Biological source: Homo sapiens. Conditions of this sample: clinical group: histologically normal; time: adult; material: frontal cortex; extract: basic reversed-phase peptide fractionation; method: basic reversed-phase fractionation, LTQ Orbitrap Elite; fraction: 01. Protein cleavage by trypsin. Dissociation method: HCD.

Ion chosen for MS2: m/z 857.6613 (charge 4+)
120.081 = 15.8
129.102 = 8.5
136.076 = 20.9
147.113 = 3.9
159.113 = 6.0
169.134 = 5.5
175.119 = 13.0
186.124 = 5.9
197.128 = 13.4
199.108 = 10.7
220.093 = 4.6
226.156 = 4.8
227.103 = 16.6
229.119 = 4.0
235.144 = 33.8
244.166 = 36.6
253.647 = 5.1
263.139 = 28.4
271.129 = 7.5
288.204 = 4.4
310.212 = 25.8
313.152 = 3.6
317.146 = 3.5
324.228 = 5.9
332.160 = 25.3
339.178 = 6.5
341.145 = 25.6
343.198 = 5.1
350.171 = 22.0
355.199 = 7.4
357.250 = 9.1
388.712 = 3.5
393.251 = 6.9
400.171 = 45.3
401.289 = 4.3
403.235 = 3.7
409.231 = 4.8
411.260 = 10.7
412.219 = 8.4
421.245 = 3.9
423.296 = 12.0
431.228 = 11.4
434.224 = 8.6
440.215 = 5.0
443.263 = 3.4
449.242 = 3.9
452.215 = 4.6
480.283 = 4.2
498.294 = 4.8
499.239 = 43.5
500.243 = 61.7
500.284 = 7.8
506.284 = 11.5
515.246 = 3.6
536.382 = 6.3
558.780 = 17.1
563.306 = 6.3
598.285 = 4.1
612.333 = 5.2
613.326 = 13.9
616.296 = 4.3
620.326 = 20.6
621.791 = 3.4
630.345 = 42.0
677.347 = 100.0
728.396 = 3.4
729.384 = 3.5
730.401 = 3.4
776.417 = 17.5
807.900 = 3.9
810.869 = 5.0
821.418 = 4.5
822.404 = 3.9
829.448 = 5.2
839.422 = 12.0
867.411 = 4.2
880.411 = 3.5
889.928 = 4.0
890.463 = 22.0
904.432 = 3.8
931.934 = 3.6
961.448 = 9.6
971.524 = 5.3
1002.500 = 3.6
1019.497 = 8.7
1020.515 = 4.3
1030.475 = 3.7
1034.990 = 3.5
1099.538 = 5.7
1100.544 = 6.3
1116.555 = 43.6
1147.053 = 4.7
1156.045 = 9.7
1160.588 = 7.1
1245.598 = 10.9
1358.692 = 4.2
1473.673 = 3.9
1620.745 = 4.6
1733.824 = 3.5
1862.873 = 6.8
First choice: YVSVPEKDLEKTEEC(cam)NFLEPENVGGGPPHR with an M+1 precursor
Assignment confidence: highly likely
Competing matches: none close
PTMs: carbamidomethylation on C15; Chemical formula: C149H228N40O51S; Theoretical neutral mass: 3425.6198 Da; Intensity explained: 52%; Cleavages seen: 18 of 29; Organism: Homo sapiens; Measured neutral mass: 3426.616 Da (M+1 peak)
Annotated peaks:
677.35 y7
1116.56 y11
235.14 a2
263.14 b2
341.15 int(PEN)
332.16 b3-H2O
350.17 b3
890.46 y9
136.08 imm. Y
620.33 y6
776.42 y8
558.78 y11 2+
227.10 int(PE)
120.08 imm. F
197.13 int(VP)
175.12 y1
506.28 y4
431.23 b4-H2O
1245.60 y12
199.11 int(PE-CO)
1156.05 b19 2+
961.45 b16 2+
1019.50 y10
355.20 int(PEK)
1160.59 b10
339.18 y7 2+
1100.54 y11-NH3 iso1
563.31 y5
1099.54 y11-NH3
169.13 int(VP-CO)
253.65 y4 2+
440.22 int(PENV)
409.23 y3
1358.69 y13
229.12 int(DL)
421.25 a4
449.24 b4
904.43 b15 2+
1034.99 b17 2+
388.71 y8 2+